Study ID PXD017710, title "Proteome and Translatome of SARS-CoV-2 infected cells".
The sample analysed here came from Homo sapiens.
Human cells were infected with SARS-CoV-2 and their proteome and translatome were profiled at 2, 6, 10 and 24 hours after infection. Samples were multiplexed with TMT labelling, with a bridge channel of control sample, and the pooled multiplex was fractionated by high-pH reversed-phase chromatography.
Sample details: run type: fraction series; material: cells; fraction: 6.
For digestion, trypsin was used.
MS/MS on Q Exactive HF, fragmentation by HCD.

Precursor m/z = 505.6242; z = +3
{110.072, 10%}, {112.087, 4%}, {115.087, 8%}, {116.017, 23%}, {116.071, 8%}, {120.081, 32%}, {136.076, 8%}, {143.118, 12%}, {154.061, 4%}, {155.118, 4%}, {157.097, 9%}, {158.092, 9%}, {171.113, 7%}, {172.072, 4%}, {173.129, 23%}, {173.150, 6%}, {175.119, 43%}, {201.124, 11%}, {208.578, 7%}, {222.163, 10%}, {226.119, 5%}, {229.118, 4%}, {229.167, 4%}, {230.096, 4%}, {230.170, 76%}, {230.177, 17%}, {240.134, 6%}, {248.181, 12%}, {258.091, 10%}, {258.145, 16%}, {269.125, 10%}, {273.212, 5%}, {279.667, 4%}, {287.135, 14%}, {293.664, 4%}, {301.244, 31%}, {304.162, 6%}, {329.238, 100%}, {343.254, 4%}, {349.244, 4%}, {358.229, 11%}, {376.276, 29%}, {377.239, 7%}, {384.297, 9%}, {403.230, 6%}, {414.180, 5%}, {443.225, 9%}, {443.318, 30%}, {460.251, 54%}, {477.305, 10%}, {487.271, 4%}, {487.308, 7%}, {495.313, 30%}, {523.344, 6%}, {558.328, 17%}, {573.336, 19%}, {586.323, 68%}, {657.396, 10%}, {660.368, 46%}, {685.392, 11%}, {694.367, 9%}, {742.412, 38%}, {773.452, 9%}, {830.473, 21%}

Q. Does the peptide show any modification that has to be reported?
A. Yes (a TMT 6/10/11-plex tag on the N-terminus and carbamidomethylation on C3).

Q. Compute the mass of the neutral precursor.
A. 1513.851 Da, calculated as (m/z − 1.00728) × 3.

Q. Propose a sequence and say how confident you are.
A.
1. (+229.16)-VPC(+57.02)VGLSIGVER, firm, 99%

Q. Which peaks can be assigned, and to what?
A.
y1 175.119
y2 304.162
y3 403.230
y4 460.251
y5 573.336
y6 660.368
y7 773.452
y8 830.473
b1 329.238
b3 586.323
b4 685.392
b5 742.412
y1-17 158.092
y2-17 287.135
y4-17 443.225
a1 301.244
a3 558.328
a4 657.396
GL-28 internal 143.118
VG internal 157.097
GL internal 171.113
LS-28 internal 173.129
LS internal 201.124
VE internal 229.118
PC(+57.02)-28 internal 230.096
GLS-18 internal 240.134
PC(+57.02) internal 258.091
GLS internal 258.145
PC(+57.02)VG internal 414.180
imm(R-17) 112.087
whole tag 230.170

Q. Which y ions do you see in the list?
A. y1, y2, y3, y4, y5, y6, y7 and y8.